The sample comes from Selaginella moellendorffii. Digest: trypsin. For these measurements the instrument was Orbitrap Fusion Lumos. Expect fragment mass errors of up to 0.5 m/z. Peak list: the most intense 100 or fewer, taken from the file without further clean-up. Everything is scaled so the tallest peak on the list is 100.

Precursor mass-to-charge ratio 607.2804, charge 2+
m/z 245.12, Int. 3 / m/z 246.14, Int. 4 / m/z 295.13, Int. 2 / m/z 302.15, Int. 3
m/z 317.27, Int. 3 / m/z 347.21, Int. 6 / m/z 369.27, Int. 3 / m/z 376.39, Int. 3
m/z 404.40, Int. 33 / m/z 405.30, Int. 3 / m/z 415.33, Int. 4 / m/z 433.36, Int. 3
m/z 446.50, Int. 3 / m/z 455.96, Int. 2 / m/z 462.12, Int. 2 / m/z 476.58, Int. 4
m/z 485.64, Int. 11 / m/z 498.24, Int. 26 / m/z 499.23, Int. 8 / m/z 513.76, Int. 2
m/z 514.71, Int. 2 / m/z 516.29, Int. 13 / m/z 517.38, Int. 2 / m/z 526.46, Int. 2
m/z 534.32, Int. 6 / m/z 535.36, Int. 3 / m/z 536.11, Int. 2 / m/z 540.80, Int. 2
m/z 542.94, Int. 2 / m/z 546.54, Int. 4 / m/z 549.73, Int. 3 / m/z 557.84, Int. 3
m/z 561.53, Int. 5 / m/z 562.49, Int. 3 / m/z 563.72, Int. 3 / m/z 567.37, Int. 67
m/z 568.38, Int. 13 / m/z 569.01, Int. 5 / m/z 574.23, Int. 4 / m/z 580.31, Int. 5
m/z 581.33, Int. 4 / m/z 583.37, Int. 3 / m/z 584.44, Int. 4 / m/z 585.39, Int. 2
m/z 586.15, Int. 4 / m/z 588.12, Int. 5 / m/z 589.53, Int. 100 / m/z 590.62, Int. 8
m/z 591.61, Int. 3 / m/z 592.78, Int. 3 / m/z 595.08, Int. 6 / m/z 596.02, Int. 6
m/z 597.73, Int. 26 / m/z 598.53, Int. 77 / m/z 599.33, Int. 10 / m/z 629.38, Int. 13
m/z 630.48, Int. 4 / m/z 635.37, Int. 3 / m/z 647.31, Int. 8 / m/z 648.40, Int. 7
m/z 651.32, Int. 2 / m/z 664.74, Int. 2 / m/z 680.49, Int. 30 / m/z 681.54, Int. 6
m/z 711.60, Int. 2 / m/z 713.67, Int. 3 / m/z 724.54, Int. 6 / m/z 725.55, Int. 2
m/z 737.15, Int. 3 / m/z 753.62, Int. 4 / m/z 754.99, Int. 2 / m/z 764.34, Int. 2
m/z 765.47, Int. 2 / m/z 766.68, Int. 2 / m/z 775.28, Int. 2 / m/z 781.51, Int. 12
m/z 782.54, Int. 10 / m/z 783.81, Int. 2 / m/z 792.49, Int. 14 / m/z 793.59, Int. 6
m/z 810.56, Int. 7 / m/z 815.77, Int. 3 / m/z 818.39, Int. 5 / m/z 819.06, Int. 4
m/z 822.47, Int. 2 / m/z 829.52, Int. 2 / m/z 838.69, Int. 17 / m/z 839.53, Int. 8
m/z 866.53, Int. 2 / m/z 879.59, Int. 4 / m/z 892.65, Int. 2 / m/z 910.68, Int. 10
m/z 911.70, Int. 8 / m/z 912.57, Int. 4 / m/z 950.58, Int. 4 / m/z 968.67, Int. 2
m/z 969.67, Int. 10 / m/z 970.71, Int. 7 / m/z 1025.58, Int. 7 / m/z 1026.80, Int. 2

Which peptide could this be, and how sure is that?
EDMGTLYSAAR (confidence 0.99)

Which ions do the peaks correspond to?
245.12: b2+, 246.14: y2+, 317.27: y3+, 376.39: b3+, 404.40: y4+, 415.33: b4-H2O+, 433.36: b4+, 485.64: y9++, 516.29: b5-H2O+, 517.38: b5-H2O+ M+1, 534.32: b5+, 567.37: y5+, 568.38: y5+ M+1, 598.53: prec-H2O++, 629.38: b6-H2O+, 630.48: b6-H2O+ M+1, 647.31: b6+, 680.49: y6+, 681.54: y6+ M+1, 781.51: y7+, 792.49: b7-H2O+, 793.59: b7-H2O+ M+1, 810.56: b7+, 838.69: y8+, 839.53: y8+ M+1, 950.58: b9-H2O+, 968.67: b9+, 969.67: y9+, 970.71: y9+ M+1

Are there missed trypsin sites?
Missed cleavages: none.

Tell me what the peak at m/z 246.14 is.
At m/z 246.14 the ion is y2+, which denotes the last 2 residues (AR), charge 1+.